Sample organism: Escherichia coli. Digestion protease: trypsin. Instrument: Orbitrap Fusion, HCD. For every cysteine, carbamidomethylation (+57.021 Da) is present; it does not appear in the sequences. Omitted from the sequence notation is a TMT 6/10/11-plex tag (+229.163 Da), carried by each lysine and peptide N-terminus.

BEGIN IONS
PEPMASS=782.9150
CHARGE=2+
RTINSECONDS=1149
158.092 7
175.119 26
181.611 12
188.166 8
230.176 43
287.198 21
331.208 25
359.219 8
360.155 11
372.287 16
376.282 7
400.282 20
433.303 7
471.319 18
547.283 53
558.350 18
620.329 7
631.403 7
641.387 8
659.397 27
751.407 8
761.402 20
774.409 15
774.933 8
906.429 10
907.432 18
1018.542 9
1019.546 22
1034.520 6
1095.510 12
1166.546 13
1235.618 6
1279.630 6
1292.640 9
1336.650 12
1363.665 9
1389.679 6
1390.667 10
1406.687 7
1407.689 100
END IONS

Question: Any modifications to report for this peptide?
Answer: No, there is none to report.

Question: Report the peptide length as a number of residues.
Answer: Its length is 13 residues.

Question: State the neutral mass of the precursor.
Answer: First m/z − 1.00728, then × 2: 1563.815 Da.

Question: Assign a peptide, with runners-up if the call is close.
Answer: GLASTPFDSEGVR
Probability correct: 0.99

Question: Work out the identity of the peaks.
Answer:
158.092: y1-NH3
175.119: y1
331.208: y3
360.155: internal-PFD
372.287: a2
400.282: b2
471.319: b3
547.283: y5
558.350: b4
631.403: a5
641.387: b5-H2O
659.397: b5
774.409: prec-NH3 2+
906.429: y8
1018.542: b8